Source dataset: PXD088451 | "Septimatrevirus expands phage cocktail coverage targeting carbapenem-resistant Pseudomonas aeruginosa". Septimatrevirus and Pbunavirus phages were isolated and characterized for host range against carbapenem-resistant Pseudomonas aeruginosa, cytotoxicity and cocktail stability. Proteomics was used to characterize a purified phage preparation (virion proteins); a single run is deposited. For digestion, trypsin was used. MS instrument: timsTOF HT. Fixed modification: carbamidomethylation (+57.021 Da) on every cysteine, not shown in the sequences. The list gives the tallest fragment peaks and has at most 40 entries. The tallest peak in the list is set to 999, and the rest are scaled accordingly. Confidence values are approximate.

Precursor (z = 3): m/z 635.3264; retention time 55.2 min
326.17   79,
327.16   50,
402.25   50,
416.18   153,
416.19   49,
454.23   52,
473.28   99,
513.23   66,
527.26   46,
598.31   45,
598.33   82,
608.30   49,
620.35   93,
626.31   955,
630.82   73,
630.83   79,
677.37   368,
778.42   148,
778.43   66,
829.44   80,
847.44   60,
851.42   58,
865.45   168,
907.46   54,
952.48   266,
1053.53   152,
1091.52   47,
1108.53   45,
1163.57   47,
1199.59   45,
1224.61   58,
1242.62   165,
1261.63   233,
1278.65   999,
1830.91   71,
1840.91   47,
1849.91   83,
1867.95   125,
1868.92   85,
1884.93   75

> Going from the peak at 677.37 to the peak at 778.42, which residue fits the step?
Between the peaks lies a gap of 101.05, matching threonine (T), for which the residue mass is 101.05.

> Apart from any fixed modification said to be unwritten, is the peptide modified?
No, nothing to report.

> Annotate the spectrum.
327.16 = int(PQT) | 402.25 = y3 | 416.18 = b4 | 473.28 = y4 | 513.23 = b5 | 620.35 = y5 | 626.31 = b6 | 630.82 = y12-H2O^2 | 677.37 = y6 | 778.42 = y7 | 847.44 = y8-H2O | 851.42 = b8 | 865.45 = y8 | 952.48 = b9 | 1053.53 = y10 | 1108.53 = b11-H2O | 1163.57 = y11-H2O | 1278.65 = y12

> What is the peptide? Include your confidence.
GDKDPIPQTSSTGFANLR 99%